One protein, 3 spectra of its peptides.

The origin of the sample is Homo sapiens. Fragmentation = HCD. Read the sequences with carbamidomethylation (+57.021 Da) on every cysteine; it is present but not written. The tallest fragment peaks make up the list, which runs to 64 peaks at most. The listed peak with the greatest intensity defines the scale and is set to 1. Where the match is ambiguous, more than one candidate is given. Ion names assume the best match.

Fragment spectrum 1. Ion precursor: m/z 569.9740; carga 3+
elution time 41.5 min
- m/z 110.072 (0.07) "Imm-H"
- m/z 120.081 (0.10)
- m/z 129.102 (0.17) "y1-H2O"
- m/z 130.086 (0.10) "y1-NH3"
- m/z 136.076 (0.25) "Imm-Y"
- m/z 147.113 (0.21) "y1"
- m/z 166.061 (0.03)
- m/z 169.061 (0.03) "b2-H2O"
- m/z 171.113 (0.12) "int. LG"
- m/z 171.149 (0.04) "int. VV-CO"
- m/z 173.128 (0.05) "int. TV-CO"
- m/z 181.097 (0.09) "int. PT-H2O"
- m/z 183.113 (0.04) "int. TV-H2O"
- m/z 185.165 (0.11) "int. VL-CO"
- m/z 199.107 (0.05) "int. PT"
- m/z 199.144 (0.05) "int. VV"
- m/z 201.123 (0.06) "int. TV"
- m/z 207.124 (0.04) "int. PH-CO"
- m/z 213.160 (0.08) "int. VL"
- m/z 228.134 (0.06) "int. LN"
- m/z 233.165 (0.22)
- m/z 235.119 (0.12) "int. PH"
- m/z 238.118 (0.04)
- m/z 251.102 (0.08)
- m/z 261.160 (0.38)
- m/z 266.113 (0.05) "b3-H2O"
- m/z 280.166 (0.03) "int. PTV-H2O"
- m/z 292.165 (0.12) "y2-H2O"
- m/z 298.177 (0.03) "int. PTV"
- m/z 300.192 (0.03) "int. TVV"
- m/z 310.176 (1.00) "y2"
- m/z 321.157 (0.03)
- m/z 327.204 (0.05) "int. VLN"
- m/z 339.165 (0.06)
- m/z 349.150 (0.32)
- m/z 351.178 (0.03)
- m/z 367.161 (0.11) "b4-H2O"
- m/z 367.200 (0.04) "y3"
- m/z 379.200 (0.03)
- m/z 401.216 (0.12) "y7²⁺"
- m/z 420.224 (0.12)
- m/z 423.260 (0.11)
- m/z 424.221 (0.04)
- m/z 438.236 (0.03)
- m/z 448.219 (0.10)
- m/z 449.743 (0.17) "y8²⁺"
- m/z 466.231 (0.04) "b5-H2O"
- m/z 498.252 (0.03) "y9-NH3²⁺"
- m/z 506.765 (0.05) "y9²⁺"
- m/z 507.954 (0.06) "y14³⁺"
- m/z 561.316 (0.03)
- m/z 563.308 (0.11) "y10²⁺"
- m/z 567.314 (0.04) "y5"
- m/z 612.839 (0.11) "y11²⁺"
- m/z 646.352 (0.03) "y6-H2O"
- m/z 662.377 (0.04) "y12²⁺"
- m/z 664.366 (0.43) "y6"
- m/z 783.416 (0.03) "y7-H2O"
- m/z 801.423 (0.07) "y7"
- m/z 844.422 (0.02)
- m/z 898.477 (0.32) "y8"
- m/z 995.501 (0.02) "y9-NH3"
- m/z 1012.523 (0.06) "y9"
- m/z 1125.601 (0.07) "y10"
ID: EGPTVVLNPHPSLGYK 99%

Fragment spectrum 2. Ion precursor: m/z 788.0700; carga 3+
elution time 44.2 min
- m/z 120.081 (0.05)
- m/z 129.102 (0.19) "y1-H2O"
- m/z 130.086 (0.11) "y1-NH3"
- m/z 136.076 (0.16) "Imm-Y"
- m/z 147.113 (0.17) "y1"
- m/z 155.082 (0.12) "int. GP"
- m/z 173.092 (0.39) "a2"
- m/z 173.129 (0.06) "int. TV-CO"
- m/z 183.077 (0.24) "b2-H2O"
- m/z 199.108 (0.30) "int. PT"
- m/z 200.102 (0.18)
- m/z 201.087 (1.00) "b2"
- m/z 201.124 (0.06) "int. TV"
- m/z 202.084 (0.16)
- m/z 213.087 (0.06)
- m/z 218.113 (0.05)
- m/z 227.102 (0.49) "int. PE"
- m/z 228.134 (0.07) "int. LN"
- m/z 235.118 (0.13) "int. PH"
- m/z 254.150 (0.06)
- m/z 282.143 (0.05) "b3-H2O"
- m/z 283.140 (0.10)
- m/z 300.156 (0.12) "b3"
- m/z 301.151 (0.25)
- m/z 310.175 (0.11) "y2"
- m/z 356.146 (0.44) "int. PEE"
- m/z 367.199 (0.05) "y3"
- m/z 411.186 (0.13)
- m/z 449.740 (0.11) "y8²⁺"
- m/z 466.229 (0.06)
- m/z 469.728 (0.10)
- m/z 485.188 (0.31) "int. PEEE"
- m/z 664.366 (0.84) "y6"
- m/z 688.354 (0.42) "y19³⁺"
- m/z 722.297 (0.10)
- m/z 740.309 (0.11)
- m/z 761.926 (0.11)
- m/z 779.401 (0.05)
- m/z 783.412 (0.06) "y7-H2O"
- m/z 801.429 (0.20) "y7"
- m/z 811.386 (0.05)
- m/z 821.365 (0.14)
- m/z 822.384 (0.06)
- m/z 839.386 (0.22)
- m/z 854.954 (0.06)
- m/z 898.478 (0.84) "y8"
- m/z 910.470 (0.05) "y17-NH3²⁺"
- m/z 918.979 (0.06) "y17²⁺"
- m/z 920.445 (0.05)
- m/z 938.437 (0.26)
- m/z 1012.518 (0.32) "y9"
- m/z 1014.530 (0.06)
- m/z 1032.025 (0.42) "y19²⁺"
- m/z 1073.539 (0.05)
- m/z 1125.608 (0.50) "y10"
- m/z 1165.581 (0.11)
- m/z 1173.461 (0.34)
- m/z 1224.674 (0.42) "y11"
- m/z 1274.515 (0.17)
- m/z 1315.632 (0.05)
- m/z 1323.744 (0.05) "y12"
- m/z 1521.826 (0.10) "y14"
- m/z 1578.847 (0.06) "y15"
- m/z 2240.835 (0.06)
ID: EAVPEEEGPTVVLNPHPSLGYK 99%

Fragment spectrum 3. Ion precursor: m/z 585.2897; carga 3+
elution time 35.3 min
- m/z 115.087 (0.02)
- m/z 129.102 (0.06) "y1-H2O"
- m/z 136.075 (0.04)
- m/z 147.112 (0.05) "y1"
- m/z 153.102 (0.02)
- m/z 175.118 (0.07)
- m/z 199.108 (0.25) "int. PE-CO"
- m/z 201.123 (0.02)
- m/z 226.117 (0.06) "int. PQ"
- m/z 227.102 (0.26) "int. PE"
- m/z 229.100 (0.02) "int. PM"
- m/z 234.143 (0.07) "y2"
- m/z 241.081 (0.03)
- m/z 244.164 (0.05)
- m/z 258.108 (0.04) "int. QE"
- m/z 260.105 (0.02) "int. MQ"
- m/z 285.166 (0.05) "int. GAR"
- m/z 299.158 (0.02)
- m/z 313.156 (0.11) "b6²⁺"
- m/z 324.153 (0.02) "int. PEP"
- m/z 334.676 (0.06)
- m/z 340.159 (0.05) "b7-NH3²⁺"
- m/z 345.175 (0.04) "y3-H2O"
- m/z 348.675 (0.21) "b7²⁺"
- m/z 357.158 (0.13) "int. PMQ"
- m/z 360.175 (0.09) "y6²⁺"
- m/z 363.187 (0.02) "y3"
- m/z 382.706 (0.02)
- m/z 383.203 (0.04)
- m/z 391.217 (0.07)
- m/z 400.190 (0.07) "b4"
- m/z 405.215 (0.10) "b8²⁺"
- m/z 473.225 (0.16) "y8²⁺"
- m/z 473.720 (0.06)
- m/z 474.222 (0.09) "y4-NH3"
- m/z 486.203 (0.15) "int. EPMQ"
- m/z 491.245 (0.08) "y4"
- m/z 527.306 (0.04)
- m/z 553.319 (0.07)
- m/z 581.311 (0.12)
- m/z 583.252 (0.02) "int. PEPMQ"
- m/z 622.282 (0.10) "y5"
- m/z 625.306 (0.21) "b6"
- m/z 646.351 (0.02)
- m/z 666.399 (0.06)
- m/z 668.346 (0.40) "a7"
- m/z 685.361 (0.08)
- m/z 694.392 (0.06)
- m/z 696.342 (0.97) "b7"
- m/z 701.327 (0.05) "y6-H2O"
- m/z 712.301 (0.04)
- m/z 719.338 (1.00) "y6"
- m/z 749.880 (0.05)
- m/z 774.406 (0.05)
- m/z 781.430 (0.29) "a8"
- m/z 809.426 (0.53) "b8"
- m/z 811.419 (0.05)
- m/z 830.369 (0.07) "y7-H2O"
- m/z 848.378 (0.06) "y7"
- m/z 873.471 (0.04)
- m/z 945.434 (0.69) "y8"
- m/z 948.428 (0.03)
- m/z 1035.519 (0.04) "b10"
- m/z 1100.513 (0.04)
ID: DGARPQALPEPMQESK 99%

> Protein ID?
Chromogranin-A (CHGA, P10645).

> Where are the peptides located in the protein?
DGARPQALPEPMQESK (147-162), EAVPEEEGPTVVLNPHPSLGYK (242-263), EGPTVVLNPHPSLGYK (248-263).

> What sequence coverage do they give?
The coverage comes to 38 of 457 residues, or 8%.